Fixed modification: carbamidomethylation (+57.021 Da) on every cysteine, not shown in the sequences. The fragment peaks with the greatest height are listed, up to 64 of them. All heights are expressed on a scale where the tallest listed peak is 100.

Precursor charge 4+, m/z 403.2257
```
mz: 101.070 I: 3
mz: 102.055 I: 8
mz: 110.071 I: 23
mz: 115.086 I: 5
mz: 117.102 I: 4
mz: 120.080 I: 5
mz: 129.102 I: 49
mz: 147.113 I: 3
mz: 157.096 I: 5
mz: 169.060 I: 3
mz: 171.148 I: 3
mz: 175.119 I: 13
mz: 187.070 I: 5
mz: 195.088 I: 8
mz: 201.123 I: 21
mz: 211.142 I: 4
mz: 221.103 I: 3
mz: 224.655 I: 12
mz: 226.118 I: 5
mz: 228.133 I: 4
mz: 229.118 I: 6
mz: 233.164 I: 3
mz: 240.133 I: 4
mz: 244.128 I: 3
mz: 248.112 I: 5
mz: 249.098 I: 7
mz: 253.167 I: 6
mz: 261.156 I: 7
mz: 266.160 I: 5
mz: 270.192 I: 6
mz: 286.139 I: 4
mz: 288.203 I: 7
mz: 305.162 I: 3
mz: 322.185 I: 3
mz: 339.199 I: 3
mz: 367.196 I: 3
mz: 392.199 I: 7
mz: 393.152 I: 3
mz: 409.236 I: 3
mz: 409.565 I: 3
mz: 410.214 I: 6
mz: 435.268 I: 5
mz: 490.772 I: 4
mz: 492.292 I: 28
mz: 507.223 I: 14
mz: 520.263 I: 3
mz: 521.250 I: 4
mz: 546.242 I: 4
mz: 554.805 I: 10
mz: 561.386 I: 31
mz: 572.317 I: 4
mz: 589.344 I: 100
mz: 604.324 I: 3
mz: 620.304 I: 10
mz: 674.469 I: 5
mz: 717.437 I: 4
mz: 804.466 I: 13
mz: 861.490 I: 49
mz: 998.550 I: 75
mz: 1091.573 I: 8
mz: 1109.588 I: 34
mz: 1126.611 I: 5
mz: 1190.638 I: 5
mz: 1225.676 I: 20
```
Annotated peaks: imm(Q) 101.070, imm(E) 102.055, imm(H) 110.071, imm(F) 120.080, int(GV-CO) 129.102, int(GV) 157.096, int(EG-H2O) 169.060, y1 175.119, int(EG) 187.070, int(HG) 195.088, a2 201.123, int(VQ) 228.133, b2 229.118, b3 286.139, y2-NH3 305.162, y2 322.185, b4-H2O 367.196, y11³⁺ 409.236, int(HGSK) 410.214, y3 435.268, y9-H2O²⁺ 490.772, y4 492.292, y10-H2O²⁺ 554.805, y5-NH3 572.317, y5 589.344, y6 717.437, y7 804.466, y8 861.490, y9 998.550, y10-NH3 1109.588, y10 1126.611, y11 1225.676
Proposed peptide: VEGVVQHGSKPGLFR (0.99)
Theoretical neutral mass: 1608.8736 Da; Error: +0.0 ppm; Neutral mass: 1608.874 Da; Residues the ladder does not order: V1-E2

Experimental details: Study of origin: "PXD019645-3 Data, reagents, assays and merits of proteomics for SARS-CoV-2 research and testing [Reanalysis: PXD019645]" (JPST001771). enzyme=trypsin. MS used: Orbitrap Fusion Lumos.